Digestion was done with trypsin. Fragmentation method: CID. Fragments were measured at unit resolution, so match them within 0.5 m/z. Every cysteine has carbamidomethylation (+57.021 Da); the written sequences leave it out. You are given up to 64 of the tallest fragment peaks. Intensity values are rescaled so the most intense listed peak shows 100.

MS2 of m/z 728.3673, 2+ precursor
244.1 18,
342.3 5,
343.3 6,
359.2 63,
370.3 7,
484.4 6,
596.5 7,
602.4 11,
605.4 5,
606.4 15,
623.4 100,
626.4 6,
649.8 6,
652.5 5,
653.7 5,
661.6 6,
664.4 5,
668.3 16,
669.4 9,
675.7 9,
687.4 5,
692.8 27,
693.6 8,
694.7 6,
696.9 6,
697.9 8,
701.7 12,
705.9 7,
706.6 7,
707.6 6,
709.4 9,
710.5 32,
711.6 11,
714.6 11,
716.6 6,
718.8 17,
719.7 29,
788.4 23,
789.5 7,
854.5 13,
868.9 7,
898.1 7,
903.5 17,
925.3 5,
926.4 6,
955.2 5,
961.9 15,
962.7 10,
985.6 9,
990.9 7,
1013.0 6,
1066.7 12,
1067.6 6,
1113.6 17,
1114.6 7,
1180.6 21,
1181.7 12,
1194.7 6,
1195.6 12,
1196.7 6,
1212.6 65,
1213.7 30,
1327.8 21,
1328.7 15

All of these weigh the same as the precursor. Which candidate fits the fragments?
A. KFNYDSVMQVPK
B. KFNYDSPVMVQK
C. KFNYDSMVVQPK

KFNYDSVMQVPK, choice A.

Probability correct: 0.99
Matched peaks: {"y2": 244.1, "y3": 343.3, "y5": 602.4, "y11^2+": 664.4, "b5": 668.3, "b5 13C": 669.4, "y6": 701.7, "parent-H2O^2+": 719.7, "y7": 788.4, "y7 13C": 789.5, "b7": 854.5, "y8": 903.5, "b8": 985.6, "y9": 1066.7, "y9 13C": 1067.6, "b9": 1113.6, "b9 13C": 1114.6, "y10": 1180.6, "y10 13C": 1181.7, "b10-H2O": 1194.7, "b10-NH3": 1195.6, "b10-NH3 13C": 1196.7, "b10": 1212.6, "b10 13C": 1213.7, "y11": 1327.8, "y11 13C": 1328.7}